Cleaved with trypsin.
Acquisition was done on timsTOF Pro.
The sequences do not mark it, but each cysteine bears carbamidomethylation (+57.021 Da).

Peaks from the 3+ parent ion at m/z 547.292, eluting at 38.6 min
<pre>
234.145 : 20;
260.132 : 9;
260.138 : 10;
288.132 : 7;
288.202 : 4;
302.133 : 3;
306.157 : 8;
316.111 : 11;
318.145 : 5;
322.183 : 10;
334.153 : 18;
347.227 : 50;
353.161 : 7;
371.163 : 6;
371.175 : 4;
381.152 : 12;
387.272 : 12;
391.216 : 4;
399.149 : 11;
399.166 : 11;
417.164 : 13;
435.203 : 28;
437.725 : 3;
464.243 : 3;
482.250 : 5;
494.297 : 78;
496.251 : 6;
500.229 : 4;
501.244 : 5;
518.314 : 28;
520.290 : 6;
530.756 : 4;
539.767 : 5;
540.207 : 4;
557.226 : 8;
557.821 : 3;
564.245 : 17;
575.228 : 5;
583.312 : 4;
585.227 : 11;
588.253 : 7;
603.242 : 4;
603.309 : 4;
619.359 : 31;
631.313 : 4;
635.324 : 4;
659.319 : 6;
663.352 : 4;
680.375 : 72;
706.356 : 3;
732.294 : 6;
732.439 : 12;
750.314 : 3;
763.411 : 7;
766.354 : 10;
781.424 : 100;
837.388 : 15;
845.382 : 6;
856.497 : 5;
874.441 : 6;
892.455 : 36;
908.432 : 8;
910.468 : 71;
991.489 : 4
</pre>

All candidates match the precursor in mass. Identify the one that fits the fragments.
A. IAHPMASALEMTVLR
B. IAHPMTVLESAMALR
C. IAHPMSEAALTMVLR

It is C, IAHPMSEAALTMVLR. Tally of matched b and y ions: 5 for A, 2 for B and 9 for C.

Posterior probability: 99%
Identified fragments: 288.202 -> y2 | 322.183 -> b3 | 387.272 -> y3 | 518.314 -> y4 | 619.359 -> y5 | 732.439 -> y6 | 766.354 -> b7 | 837.388 -> b8 | 856.497 -> y8-H2O | 908.432 -> b9